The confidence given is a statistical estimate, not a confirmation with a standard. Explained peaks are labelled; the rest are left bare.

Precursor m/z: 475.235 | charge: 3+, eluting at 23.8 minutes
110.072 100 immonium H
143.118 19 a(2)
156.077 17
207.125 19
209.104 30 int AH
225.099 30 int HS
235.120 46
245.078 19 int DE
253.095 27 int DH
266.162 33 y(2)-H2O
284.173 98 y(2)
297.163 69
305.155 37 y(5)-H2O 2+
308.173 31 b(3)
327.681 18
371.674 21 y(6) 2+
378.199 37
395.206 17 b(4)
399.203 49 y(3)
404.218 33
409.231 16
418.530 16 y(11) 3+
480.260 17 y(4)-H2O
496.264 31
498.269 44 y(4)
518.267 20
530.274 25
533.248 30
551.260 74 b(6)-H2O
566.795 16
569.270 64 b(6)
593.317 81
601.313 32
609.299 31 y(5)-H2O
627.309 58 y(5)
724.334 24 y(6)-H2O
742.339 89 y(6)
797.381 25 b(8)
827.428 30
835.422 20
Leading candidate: VAHSSSLDEVDHK
Conf.: 99%
Modifications: none | Elemental formula: C59H94N18O23 | Calculated mass: 1422.6739 Da | Protein match: Stromal interaction molecule 2 (STIM2, Q9P246) | Protein positions: 400-412 | Organism: Homo sapiens | Measured neutral mass: 1422.683 Da | Residues the ladder does not order: V1-A2, H12-K13

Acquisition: Sample source (organism): Homo sapiens. How were the ions fragmented? By HCD.